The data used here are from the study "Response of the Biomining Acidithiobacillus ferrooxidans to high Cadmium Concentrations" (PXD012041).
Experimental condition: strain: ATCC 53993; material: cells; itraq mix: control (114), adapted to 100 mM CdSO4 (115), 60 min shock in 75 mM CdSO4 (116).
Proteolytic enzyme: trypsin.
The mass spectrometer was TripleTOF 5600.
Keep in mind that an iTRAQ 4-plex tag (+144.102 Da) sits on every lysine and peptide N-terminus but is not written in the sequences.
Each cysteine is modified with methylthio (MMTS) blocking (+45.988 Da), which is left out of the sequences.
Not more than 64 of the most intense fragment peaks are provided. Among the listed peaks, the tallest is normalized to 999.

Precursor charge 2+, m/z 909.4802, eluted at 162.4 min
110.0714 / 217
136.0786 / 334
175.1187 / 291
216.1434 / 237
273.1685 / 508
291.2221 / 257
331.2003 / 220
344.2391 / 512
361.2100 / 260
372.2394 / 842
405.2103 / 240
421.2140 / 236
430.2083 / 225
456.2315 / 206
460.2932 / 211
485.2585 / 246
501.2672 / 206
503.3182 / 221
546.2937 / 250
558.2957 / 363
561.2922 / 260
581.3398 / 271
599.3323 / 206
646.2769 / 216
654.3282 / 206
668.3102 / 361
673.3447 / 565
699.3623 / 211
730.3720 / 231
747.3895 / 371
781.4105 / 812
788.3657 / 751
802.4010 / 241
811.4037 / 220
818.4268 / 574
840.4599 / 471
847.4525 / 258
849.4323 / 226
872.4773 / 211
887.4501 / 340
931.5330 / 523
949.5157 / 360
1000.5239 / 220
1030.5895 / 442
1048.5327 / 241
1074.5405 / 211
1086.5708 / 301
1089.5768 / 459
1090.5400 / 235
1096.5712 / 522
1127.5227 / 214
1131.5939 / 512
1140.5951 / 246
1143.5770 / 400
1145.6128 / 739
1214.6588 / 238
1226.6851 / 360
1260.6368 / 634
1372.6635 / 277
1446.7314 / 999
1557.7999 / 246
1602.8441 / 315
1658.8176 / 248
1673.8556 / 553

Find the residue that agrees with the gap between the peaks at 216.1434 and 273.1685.
The spacing of 57.0251 matches glycine (G), whose residue mass is 57.0215.

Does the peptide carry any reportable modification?
No, none to report.

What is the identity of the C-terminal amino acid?
Residue: arginine (R).

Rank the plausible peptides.
AGVWDDVLASVAESVR (99%)

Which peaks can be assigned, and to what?
175.1187	y_1
216.1434	b_1
273.1685	b_2
344.2391	a_3
372.2394	b_3
561.2922	y_5
673.3447	b_5
730.3720	y_7-NH3
747.3895	y_7
788.3657	b_6
818.4268	y_8
887.4501	b_7
931.5330	y_9
1000.5239	b_8
1030.5895	y_10
1140.5951	b_10-H2O
1145.6128	y_11
1260.6368	y_12
1446.7314	y_13
1602.8441	y_15

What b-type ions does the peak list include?
b1, b2, b3, b5, b6, b7 and b8.

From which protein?
DUF29 family protein (DN052_09745, A0A2W1KN09), residues 631 to 646.

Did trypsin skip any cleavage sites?
Missed sites: 0.

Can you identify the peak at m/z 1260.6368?
The signal at m/z 1260.6368 corresponds to y_12, namely the last 12 residues (DDVLASVAESVR), charge 1+.